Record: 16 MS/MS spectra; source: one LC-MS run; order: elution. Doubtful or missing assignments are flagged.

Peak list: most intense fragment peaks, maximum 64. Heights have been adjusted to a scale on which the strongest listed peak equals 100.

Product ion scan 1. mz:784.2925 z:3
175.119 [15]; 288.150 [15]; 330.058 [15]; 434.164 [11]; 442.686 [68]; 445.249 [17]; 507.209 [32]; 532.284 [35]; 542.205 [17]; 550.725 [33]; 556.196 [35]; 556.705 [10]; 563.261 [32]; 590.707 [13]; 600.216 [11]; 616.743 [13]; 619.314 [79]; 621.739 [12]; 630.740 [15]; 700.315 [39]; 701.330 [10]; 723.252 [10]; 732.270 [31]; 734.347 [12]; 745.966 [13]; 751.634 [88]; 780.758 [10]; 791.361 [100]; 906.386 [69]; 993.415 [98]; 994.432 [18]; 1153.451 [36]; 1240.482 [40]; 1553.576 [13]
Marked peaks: 175.12: y1, 288.15: b2, 434.16: b7^2, 442.69: b8-H3PO4^2, 445.25: y5, 507.21: b9-H3PO4^2, 532.28: y6, 550.73: b10-H3PO4^2, 556.20: b9^2, 563.26: b5, 590.71: b10-H2O^2, 619.31: y7, 630.74: b11-H3PO4^2, 700.32: b6, 723.25: b12^2, 734.35: y8, 751.63: precursor-H3PO4^3, 780.76: b13^2, 791.36: y9, 906.39: y10, 993.42: y11, 1153.45: y12, 1240.48: y13, 1553.58: y16-H3PO4
Proposed peptides:
1) RMSTSHS[+79.9663]DESC[+57.0215]SDGDSSGGGVR | very strong, 98%
PTMs: phosphorylation on S7 and carbamidomethylation on C11
Species: Caenorhabditis elegans
Precursor neutral mass: 2349.856 Da

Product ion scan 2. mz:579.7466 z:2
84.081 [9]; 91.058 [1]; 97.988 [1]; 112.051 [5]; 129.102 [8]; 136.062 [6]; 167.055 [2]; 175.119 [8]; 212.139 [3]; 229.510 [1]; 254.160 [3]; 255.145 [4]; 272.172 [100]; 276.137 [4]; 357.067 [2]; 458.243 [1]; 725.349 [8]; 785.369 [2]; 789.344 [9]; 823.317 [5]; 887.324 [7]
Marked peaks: 84.08: imm. K-NH3, 175.12: y1, 212.14: b2-CH4SO, 254.16: y2-H2O, 255.15: y2-NH3, 272.17: y2, 276.14: b2, 458.24: b4-H3PO4, 785.37: y7-H3PO4, 789.34: b7-H3PO4, 887.32: b7
Proposed peptides:
1) KM[+15.9949]S[+79.9663]ITDDPR | moderate, 80%
2) KM[+15.9949]SIT[+79.9663]DDPR | very weak, 20%
The peaks do not settle the modification site.
Species: Caenorhabditis elegans
Precursor neutral mass: 1157.479 Da

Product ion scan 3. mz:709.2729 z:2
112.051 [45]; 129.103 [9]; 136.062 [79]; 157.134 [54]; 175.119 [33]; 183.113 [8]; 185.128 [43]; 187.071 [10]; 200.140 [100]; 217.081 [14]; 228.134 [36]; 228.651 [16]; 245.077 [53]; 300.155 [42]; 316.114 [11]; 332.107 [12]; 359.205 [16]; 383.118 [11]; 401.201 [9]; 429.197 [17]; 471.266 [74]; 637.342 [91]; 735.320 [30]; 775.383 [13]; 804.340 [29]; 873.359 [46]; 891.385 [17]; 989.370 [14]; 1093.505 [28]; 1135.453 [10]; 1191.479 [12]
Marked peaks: 157.13: a2, 175.12: y1, 185.13: b2, 187.07: int. AD, 217.08: int. ES, 245.08: int. DE, 300.16: b3, 316.11: int. ADE, 332.11: int. DES, 401.20: a4, 429.20: b4, 471.27: y4, 637.34: y6-H3PO4, 735.32: y6, 804.34: y7-H3PO4
Proposed peptides:
1) LADESS[+79.9663]PS[+79.9663]PAQR | very strong, 98%
PTMs: phosphorylation on S6 and phosphorylation on S8
Species: Caenorhabditis elegans
Precursor neutral mass: 1416.531 Da

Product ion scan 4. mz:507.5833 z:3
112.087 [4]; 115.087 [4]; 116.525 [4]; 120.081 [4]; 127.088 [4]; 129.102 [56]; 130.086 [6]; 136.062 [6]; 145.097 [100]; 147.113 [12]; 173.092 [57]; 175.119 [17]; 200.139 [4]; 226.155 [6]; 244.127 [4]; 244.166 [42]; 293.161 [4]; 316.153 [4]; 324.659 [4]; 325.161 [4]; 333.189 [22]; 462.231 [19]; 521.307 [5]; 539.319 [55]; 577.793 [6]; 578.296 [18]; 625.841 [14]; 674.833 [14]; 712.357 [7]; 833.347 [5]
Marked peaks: 129.10: y1-H2O, 130.09: y1-NH3, 145.10: a2, 147.11: y1, 173.09: b2, 226.16: y2-H2O, 244.13: b3, 244.17: y2, 521.31: y5-H2O, 539.32: y5, 625.84: y12-H3PO4^2, 674.83: y12^2
Proposed peptides:
1) TAASEKQS[+79.9663]VPPTPK | moderate, 70%
2) TAAS[+79.9663]EKQSVPPTPK | very weak, 20%
The peaks do not settle the modification site.
Species: Caenorhabditis elegans
Precursor neutral mass: 1519.728 Da

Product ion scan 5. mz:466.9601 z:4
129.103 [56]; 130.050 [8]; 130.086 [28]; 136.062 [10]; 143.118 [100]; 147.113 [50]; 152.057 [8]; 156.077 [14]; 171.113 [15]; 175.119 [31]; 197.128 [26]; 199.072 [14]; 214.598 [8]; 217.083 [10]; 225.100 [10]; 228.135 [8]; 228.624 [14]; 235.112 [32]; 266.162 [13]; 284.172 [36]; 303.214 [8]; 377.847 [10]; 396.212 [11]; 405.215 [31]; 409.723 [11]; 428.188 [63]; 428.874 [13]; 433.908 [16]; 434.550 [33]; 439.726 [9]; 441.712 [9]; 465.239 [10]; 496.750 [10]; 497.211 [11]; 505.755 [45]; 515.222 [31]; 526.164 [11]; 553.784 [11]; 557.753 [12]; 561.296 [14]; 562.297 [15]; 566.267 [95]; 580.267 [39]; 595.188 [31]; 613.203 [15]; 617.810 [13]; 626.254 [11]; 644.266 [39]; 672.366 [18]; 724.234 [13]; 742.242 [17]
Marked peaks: 129.10: y1-H2O, 130.09: y1-NH3, 147.11: y1, 199.07: int. SE-H2O, 214.60: b4-H3PO4^2, 217.08: int. SE, 225.10: int. SH, 228.14: int. IN, 266.16: y2-H2O, 284.17: y2, 396.21: y7-H2O^2, 405.22: y7^2, 428.19: b4-H3PO4, 439.73: y8-H2O^2, 496.75: y9-H2O^2, 505.76: y9^2, 515.22: b5-H3PO4, 526.16: b4, 553.78: y10-NH3^2, 562.30: y10^2, 595.19: b5-H2O, 613.20: b5, 617.81: y11-H2O^2, 644.27: b6-H3PO4, 672.37: y6, 724.23: b6-H2O, 742.24: b6
Proposed peptides:
1) SRS[+79.9663]DSEINSHTSSIHK | moderate, 80%
2) S[+79.9663]RSDSEINSHTSSIHK | very weak, 15%
The peaks do not settle the modification site.
Species: Caenorhabditis elegans
Precursor neutral mass: 1863.811 Da

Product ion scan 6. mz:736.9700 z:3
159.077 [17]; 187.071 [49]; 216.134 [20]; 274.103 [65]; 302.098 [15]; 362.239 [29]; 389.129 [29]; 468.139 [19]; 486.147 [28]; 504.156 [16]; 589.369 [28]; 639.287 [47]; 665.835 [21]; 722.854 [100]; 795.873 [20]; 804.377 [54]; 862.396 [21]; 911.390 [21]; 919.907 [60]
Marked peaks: 159.08: int. GE-CO, 187.07: int. GE, 216.13: int. SK, 274.10: b3, 302.10: int. GED, 362.24: y3, 389.13: b4, 486.15: b5-H2O, 504.16: b5, 589.37: y5, 665.84: y12-H3PO4^2, 722.85: y13-H3PO4^2, 804.38: y14-H3PO4^2
Proposed peptides:
1) SGEDDYNS[+79.9663]DDEANKNLSKK | strong, 90%
PTMs: phosphorylation on S8
Species: Caenorhabditis elegans
Precursor neutral mass: 2207.888 Da

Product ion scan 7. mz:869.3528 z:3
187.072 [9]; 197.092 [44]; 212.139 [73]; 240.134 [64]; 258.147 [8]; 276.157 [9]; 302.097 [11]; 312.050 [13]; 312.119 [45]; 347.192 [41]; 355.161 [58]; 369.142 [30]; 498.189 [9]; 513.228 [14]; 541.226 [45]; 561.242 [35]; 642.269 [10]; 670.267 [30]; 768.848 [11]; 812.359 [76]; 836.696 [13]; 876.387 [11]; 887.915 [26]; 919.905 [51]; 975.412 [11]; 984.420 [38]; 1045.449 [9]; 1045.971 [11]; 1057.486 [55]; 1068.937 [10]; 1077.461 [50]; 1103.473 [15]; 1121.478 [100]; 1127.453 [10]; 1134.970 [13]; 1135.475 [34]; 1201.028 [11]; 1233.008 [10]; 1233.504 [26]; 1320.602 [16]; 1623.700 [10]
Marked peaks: 187.07: int. GE, 240.13: b3-H3PO4, 258.15: y2-H2O, 276.16: y2, 302.10: int. DGE, 347.19: y3, 355.16: b4-H3PO4, 541.23: b6-H3PO4, 561.24: y10^2, 670.27: b7-H3PO4, 768.85: y14^2, 812.36: y15^2, 836.70: precursor-H3PO4^3, 876.39: y16^2, 919.91: y17^2, 975.41: y18-H2O^2, 984.42: y18^2, 1068.94: y20-NH3^2, 1077.46: y20^2, 1103.47: y10-H2O, 1121.48: y10, 1134.97: y21^2, 1135.48: y21^2+i, 1320.60: y12, 1623.70: y15
Proposed peptides:
1) AS[+79.9663]VDGEESQSTDAKPQEM[+15.9949]SADAEK | strong, 90%
PTMs: phosphorylation on S2 and oxidation on M18
Species: Caenorhabditis elegans
Precursor neutral mass: 2605.037 Da

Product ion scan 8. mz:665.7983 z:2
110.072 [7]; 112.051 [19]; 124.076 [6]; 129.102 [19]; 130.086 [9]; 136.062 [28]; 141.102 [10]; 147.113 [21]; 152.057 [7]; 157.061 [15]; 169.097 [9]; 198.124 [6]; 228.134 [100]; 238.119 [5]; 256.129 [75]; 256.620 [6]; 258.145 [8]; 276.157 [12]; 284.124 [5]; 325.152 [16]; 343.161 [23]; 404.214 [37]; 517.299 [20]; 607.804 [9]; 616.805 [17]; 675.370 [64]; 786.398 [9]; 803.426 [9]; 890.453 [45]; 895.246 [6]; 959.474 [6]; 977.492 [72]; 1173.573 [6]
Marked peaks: 129.10: y1-H2O, 130.09: y1-NH3, 147.11: y1, 157.06: b2-H3PO4, 256.13: b3-H3PO4, 258.15: y2-H2O, 276.16: y2, 343.16: b4-H3PO4, 404.21: y4, 517.30: y5, 616.81: precursor-H3PO4^2, 675.37: y7, 786.40: y8-NH3, 803.43: y8, 890.45: y9, 959.47: y10-H2O, 977.49: y10
Proposed peptides:
1) SS[+79.9663]VSSQGTIGAEK | moderate, 75%
2) S[+79.9663]SVSSQGTIGAEK | very weak, 20%
The peaks do not settle the modification site.
Species: Caenorhabditis elegans
Precursor neutral mass: 1329.582 Da

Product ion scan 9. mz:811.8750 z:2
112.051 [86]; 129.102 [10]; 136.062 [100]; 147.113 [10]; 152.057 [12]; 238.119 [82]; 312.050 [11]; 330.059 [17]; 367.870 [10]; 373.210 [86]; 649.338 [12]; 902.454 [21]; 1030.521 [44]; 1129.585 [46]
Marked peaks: 129.10: y1-H2O, 147.11: y1, 373.21: y3, 649.34: y12^2, 902.45: y8, 1030.52: y9, 1129.59: y10
Proposed peptides:
1) ASS[+79.9663]PAVQTNSNIPEK | moderate, 75%
2) AS[+79.9663]SPAVQTNSNIPEK | very weak, 15%
The peaks do not settle the modification site.
Species: Caenorhabditis elegans
Precursor neutral mass: 1621.735 Da

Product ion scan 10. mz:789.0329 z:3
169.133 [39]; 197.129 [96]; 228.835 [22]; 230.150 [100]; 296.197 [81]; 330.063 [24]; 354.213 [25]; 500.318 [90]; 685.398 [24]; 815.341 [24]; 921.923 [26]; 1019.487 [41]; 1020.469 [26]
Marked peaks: 169.13: int. PV-CO, 197.13: int. PV, 230.15: b2, 296.20: int. PVV, 354.21: int. PQK, 500.32: y4, 685.40: y6, 815.34: y14-H3PO4^2, 1019.49: y18-H3PO4^2
Proposed peptides:
1) TKPVVLT[+79.9663]DDDEEEENAPQKK | weak, 60%
2) something else | weak, 40%
Precursor neutral mass: 2364.077 Da

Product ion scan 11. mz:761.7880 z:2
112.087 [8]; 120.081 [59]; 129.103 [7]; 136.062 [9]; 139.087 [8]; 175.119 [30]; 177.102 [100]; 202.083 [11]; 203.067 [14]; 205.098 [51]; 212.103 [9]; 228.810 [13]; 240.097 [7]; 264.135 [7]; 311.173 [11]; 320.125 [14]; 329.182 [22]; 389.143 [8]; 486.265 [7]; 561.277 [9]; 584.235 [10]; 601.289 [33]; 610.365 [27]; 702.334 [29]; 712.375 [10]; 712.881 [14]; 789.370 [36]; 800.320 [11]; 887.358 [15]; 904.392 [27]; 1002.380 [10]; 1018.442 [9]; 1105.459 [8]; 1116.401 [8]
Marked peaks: 112.09: imm. R-NH3, 120.08: imm. F, 175.12: y1, 177.10: a2, 202.08: int. SN, 203.07: int. DS, 205.10: b2, 320.13: b3, 389.14: b4-H2O, 486.27: y4-H3PO4, 601.29: y5-H3PO4, 702.33: y6-H3PO4, 789.37: y7-H3PO4, 800.32: y6, 887.36: y7, 904.39: y8-H3PO4, 1002.38: y8, 1018.44: y9-H3PO4
Proposed peptides:
1) GFDSNDSTDS[+79.9663]LER | very strong, 99%
PTMs: phosphorylation on S10
Species: Caenorhabditis elegans
Precursor neutral mass: 1521.561 Da

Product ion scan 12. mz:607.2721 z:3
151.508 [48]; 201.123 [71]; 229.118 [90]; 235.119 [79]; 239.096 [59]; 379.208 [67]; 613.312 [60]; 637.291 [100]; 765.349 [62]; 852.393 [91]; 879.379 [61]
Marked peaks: 201.12: a2, 229.12: b2, 235.12: int. PH, 379.21: y3, 637.29: y5, 765.35: y6, 852.39: y7, 879.38: b8-H2O
Proposed peptides:
1) EVVPHS[+79.9663]PAASQEEFGR | strong, 90%
PTMs: phosphorylation on S6
Species: Caenorhabditis elegans
Precursor neutral mass: 1818.794 Da

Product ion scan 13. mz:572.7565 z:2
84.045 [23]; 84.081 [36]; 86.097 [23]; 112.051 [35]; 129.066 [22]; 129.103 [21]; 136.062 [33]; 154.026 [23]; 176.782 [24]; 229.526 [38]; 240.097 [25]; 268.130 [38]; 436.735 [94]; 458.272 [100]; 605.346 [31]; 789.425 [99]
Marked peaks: 436.74: y8-H3PO4^2, 458.27: y4, 605.35: y5, 789.43: y7
Proposed peptides:
1) SST[+79.9663]PSFPVSR | strong, 85%
2) something else | very weak, 15%
PTMs: phosphorylation on T3
Species: Caenorhabditis elegans
Precursor neutral mass: 1143.498 Da

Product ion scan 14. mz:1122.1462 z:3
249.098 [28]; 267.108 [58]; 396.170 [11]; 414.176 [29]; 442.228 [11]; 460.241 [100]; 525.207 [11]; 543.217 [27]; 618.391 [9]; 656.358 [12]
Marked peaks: 249.10: b2-H2O, 267.11: b2, 396.17: b3-H2O, 414.18: b3, 442.23: y4-H2O, 460.24: y4, 525.21: b4-H2O, 543.22: b4, 656.36: y6
Proposed peptides:
1) EHFEPEDDHSPVVQTQEYSASES[+79.9663]PVPSEK | very weak, 25%
2) EHFEPEDDHS[+79.9663]PVVQTQEYSASESPVPSEK | very weak, 20%
3) EHFEPEDDHSPVVQTQEYSAS[+79.9663]ESPVPSEK | very weak, 5%
4) EHFEPEDDHSPVVQTQEYS[+79.9663]ASESPVPSEK | very weak, 5%
5) something else | weak, 45%
The peaks do not settle the modification site.
Precursor neutral mass: 3363.417 Da

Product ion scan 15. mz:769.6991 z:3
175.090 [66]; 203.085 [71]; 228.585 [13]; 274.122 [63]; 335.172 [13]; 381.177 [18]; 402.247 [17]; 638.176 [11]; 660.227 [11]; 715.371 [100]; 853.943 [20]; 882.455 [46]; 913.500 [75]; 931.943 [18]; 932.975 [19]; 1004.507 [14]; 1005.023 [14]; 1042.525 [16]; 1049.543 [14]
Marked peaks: 175.09: a2, 203.09: b2, 274.12: b3, 402.25: y3, 715.37: y6, 853.94: y15-H3PO4^2, 882.46: y16-H3PO4^2, 932.98: y17-H3PO4^2
Proposed peptides:
1) AMAATGPVQEEGRIT[+79.9663]PTDINR | strong, 90%
PTMs: phosphorylation on T15
Species: Caenorhabditis elegans
Precursor neutral mass: 2306.075 Da

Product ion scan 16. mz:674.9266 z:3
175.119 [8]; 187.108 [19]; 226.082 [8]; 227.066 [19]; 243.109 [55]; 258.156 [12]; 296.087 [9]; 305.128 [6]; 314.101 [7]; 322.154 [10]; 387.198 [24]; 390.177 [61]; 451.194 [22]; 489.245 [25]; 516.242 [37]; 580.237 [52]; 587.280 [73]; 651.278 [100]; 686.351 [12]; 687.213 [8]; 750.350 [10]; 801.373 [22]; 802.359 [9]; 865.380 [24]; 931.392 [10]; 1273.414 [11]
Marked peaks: 175.12: y1, 226.08: b2-NH3, 243.11: b2, 258.16: y2-CH4SO, 305.13: y2-NH3, 322.15: y2, 387.20: y3-CH4SO, 390.18: b3, 451.19: y3, 489.25: b4, 516.24: y4-CH4SO, 580.24: y4, 587.28: y5-CH4SO, 651.28: y5, 686.35: y6-CH4SO, 750.35: y6, 801.37: y7-CH4SO, 865.38: y7, 931.39: b8-H3PO4, 1273.41: b10
Proposed peptides:
1) NQFVES[+79.9663]DEEDVAEEM[+15.9949]R | very strong, 99%
PTMs: phosphorylation on S6 and oxidation on M15
Species: Caenorhabditis elegans
Precursor neutral mass: 2021.758 Da

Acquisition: Taxon: Caenorhabditis elegans. Sample details: material: whole animals, neuronal proteins labelled by TurboID; genotype: pkc-1(nj3) loss of function; pan-neuronal TurboID; time: young adult; extract: streptavidin-enriched proteins, phosphopeptides. The peptides come from proteins digested with trypsin. Mass spectrometer: Q Exactive HF. Fragmentation method: HCD.